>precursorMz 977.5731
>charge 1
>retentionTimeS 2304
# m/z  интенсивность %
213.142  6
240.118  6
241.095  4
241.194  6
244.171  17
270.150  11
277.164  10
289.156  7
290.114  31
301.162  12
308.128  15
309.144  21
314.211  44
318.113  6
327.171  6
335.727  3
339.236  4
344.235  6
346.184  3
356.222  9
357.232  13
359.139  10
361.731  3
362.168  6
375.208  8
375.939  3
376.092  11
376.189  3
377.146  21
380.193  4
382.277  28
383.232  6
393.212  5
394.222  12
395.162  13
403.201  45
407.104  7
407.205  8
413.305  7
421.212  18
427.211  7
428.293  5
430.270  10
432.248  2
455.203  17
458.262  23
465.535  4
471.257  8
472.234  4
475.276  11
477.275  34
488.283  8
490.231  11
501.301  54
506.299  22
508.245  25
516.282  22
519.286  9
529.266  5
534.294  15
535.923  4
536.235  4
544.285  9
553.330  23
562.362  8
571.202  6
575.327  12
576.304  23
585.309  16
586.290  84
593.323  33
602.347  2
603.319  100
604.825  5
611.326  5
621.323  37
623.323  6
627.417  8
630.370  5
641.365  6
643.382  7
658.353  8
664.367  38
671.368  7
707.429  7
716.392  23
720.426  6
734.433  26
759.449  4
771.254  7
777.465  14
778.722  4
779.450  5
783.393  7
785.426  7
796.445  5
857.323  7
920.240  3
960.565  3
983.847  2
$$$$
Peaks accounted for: b6-H2O+ at 603.319, y5+ at 501.301, b3+ at 314.211, y6+ at 664.367, b6+ at 621.323, b4+ at 477.275, internal YGS-H2O at 290.114, b7+ at 734.433, b7-H2O+ at 716.392, b5-H2O+ at 516.282, a5+ at 506.299, internal LYGS at 421.212, y2+ at 244.171, internal YGS at 308.128, b5+ at 534.294, y7+ at 777.465, y7-H2O+ at 759.449, precursor-NH3+ at 960.565
Proposed peptide: SLLYGSIPK
Certainty: confident, 99%
PTMs: none
Theoretical neutral mass: 976.5593 Da
Mass error: +6.6 ppm
Explained intensity: 38%
Bond coverage: 6 of 8
Source protein: Tricarboxylate transport protein, mitochondrial (SLC25A1, P53007)
Location: 89-97
Protein's organism: Homo sapiens
Neutral mass: 976.566 Da
Order not fixed by the main ion series: S1-L2, P8-K9

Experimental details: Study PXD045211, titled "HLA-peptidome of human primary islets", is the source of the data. Biological source: Homo sapiens. The study asks how interferon-alpha changes the HLA class I peptide repertoire presented by pancreatic beta cells, relevant to type 1 diabetes. This dataset holds the validation arm: HLA-I-bound peptides eluted from untreated primary human islet preparations from two non-diabetic donors, each injected twice. Sample details: material: pancreatic islets; clinical group: non-diabetic donor; treatment: none (untreated); extract: HLA class I-bound peptides (W6/32 immunoprecipitation). Was there a digestion step? No, the peptides were measured without protease treatment. What were the spectra measured on? timsTOF SCP.